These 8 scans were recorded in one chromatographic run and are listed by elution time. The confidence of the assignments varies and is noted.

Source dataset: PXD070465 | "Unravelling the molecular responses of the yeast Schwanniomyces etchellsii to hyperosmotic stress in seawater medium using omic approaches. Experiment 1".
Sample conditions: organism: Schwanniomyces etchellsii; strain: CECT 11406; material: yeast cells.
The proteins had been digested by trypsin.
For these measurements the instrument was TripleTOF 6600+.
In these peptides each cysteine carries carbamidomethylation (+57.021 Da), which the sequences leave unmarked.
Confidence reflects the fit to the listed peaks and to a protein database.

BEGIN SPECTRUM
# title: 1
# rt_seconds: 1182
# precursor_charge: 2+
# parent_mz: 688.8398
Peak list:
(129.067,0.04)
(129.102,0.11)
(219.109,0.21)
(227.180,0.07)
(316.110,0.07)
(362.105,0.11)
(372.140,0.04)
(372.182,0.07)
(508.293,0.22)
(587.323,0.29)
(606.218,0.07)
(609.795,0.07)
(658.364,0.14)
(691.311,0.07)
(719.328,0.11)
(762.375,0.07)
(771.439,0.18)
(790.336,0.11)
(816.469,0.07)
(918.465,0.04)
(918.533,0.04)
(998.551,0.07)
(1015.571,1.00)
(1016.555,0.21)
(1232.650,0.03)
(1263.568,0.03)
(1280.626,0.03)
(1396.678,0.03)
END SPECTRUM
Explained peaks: y5 587.323, y6 +A 658.364, y7 +L 771.439, y8 +F 918.533, y9 +P 1015.571, y9^2 508.293, b7 719.328, y9-NH3 998.551, internal-AG 129.067
Sequence: GSGCPFLAGNLQR - high, 90%
Modified residues: only the fixed ones | Share of listed intensity explained: 58% | Residues whose order the peaks leave open: G1-C4, G9-R13

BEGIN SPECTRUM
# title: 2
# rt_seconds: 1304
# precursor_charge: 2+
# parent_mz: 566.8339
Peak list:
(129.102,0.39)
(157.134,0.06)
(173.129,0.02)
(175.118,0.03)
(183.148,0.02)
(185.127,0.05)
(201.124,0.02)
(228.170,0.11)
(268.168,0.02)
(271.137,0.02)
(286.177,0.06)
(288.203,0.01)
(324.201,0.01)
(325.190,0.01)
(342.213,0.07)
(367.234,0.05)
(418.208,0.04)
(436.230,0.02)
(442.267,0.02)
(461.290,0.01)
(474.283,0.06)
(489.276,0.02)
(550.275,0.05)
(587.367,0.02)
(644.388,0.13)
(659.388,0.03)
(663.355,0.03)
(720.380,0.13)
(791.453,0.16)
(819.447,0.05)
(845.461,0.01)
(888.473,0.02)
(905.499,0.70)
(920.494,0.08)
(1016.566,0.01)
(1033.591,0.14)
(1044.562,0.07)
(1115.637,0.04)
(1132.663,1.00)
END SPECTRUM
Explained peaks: y1 +R 175.118, y2 +I 288.203, y3 +W 474.283, y4 +I 587.367, y5 +G 644.388, y6 +F 791.453, y7 +N 905.499, y8 +K 1033.591, b2 +VK 228.170, b3 +N 342.213, b4 +F 489.276, b6 +GI 659.388, b7 +W 845.461, y7-NH3 888.473, y8-NH3 1016.566, b3-H2O 324.201, b3-NH3 325.190, p 1132.663
Sequence: VKNFGIWIR - very high, 99%
Modified residues: none | Share of listed intensity explained: 67% | Residues whose order the peaks leave open: none

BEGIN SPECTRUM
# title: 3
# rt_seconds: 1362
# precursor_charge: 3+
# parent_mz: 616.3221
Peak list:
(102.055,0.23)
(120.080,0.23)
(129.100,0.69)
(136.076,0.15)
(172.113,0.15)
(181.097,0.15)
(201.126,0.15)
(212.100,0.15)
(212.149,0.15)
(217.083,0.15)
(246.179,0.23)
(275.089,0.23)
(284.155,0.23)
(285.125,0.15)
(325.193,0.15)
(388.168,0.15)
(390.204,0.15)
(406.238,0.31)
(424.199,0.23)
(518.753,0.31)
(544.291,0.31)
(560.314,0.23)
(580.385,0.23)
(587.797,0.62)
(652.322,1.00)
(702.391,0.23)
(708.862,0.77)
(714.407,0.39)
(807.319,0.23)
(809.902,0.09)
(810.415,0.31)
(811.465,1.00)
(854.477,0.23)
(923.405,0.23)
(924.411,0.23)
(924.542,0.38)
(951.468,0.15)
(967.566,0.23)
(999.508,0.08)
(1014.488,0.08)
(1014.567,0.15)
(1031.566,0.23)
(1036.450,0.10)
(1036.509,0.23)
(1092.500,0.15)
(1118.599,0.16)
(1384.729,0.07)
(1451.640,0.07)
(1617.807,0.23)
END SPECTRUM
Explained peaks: y7 714.407, y8 +P 811.465, y8^2 406.238, y9 +L 924.542, y14 1617.807, b7 923.405, b8 +L 1036.509, b8^2 518.753, b6-NH3^2 388.168, immonium F 120.080, immonium Y 136.076, b7 iso1 924.411
Sequence: TKYDFHMLPSGLVNPK - high, 90%
Modified residues: none | Share of listed intensity explained: 30% | Residues whose order the peaks leave open: T1-K2, Y3-M7, S10-K16

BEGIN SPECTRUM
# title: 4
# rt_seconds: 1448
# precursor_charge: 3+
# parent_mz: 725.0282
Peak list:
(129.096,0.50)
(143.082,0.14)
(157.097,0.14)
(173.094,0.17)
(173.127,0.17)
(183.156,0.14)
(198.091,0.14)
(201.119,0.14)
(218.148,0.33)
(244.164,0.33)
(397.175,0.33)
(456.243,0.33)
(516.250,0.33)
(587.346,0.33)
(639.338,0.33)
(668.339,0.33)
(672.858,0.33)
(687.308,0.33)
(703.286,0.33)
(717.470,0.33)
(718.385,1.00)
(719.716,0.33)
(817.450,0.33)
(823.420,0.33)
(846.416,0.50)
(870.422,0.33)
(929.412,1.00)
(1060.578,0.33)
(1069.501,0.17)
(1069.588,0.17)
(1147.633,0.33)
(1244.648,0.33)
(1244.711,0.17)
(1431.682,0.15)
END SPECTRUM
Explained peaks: y5 587.346, y6 +M 718.385, y7 +V 817.450, y10 +AAT 1060.578, y11 +S 1147.633, y12 +P 1244.648, b2 +AA 143.082, b9 929.412
Sequence: AADPNANFQPSAATVMALQQK - high, 90%
Modified residues: none | Share of listed intensity explained: 35% | Residues whose order the peaks leave open: D3-Q9, A12-T14, A17-K21

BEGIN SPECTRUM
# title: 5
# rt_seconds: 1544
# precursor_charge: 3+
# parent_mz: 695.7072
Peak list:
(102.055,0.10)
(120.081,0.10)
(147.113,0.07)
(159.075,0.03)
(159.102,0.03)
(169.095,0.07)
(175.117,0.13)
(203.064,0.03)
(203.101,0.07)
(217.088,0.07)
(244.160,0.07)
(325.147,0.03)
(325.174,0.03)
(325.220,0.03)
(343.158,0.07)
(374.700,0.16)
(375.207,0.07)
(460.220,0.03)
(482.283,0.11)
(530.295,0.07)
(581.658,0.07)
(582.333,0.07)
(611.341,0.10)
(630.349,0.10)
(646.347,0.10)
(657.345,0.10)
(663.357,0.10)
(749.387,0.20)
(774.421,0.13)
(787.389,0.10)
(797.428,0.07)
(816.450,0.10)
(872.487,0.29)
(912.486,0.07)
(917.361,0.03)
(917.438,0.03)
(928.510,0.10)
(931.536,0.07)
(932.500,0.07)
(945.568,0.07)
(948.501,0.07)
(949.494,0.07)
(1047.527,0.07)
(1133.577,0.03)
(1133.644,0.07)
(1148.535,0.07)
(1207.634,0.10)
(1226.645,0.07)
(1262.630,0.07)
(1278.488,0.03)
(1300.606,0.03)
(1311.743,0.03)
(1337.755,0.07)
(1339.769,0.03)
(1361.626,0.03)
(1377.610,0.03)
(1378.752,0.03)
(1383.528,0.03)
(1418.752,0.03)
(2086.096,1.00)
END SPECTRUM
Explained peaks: y1 +R 175.117, y4 +GHI 482.283, y6^2 +HE 374.700, y8 +SI 948.501, y12 1418.752, y15^3 +PVK 581.658, b3 +VNE 343.158, b12 1337.755, b3-H2O 325.147, b11-NH3 1207.634, immonium E 102.055
Sequence: VNEPVKEILDSIHEGHIR - high, 90%
Modified residues: none | Share of listed intensity explained: 18% | Residues whose order the peaks leave open: V1-E3, P4-K6, E7-D10, S11-I12, H13-E14, G15-I17

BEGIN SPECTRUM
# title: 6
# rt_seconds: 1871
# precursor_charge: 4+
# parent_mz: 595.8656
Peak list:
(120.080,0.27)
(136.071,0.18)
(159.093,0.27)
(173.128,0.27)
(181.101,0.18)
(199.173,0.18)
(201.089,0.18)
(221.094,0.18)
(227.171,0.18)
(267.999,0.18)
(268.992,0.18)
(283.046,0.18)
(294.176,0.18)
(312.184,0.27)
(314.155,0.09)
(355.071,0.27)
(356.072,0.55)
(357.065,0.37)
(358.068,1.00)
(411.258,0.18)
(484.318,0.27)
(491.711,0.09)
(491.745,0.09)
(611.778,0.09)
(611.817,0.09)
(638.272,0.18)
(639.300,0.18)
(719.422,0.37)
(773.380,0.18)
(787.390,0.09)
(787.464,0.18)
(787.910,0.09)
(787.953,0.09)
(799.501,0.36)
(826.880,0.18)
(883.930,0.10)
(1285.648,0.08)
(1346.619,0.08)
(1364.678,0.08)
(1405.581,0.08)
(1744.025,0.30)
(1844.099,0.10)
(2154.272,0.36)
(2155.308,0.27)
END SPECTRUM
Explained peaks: y4 484.318, y13^2 787.464, y15 +AV 1744.025, y19 2154.272, b2 +IL 227.171
Sequence: ILPTIVAVDHQLKQQLVPVLR - low, 60% or something else - low, 40%

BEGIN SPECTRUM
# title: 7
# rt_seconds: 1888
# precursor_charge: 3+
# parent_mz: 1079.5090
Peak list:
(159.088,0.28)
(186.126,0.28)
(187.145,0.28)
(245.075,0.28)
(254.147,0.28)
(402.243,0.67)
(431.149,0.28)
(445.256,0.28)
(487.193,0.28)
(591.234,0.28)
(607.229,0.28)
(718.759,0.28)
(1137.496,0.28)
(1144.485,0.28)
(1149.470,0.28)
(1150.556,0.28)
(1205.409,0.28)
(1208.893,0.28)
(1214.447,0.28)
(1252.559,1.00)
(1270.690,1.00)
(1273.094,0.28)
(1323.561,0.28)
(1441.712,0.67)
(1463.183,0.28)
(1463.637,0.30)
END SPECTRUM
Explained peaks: y3 +QVR 402.243, y10 1252.559, y25^2 1463.183, b12 1270.690, b21^2 1150.556, y12-NH3 1463.637, a2 187.145
Sequence: TLPGVVRGDDFIGNWEDIDEANEEYQVR - low, 60% or something else - low, 40%

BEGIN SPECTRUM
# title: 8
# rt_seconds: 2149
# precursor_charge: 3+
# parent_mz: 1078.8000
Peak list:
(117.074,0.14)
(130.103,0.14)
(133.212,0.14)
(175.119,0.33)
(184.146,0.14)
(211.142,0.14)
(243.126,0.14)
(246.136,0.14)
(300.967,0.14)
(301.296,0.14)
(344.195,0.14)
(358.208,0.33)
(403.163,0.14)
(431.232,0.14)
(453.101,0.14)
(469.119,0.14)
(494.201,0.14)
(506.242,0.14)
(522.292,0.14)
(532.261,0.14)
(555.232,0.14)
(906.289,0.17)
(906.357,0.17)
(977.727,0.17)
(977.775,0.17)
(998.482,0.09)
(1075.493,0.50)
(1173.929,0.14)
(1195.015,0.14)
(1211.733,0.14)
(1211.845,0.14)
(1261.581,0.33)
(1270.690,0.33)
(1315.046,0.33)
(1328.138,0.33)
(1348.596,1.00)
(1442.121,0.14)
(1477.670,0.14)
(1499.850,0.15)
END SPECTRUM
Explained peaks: y1 +R 175.119, y9 1075.493, y10 +W 1261.581, y11 +S 1348.596, y12 +E 1477.670, y20^2 1195.015, internal-SWE 403.163
Sequence: TAGVSWEDEDNDDPLLESWDIDEEEVAR - low, 60% or something else - low, 40%